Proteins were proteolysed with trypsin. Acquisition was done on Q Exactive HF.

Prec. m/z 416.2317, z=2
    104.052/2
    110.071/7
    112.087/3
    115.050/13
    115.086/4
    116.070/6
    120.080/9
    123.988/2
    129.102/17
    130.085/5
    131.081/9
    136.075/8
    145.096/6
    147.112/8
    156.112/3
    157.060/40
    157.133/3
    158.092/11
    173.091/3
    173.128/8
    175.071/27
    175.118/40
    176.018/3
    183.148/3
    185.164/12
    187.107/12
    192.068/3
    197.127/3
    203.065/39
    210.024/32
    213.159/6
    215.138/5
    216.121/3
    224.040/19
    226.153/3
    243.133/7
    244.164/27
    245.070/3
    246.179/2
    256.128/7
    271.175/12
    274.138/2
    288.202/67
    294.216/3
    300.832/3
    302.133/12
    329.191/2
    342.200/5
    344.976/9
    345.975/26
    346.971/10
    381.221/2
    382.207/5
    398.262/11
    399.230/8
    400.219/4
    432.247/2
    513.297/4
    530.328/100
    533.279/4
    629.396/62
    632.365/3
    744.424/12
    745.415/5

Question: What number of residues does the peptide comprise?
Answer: Its length is 7 residues.

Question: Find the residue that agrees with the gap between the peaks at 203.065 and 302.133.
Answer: Subtraction gives 99.068, which matches the residue mass of valine (V) (99.068).

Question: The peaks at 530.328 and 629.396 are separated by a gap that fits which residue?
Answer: They sit 99.068 apart, and that matches valine (V) (residue mass 99.068).

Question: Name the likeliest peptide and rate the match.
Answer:
1. SDVLEIR: 95%

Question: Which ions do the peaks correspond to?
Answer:
  530.328 y4+
  288.202 y2+
  629.396 y5+
  175.118 y1+
  203.065 b2+
  175.071 a2+
  744.424 y6+
  185.164 internal VL-CO
  302.133 b3+
  271.175 y2-NH3+
  158.092 y1-NH3+
  399.230 y3-H2O+
  243.133 internal LE
  213.159 internal VL
  215.138 internal LE-CO
  342.200 internal VLE
  400.219 y3-NH3+
  513.297 y4-NH3+
  112.087 imm(R-NH3)
  274.138 a3+

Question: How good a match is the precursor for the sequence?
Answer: The theoretical m/z is 416.2322, which gives an error of -1.1 ppm.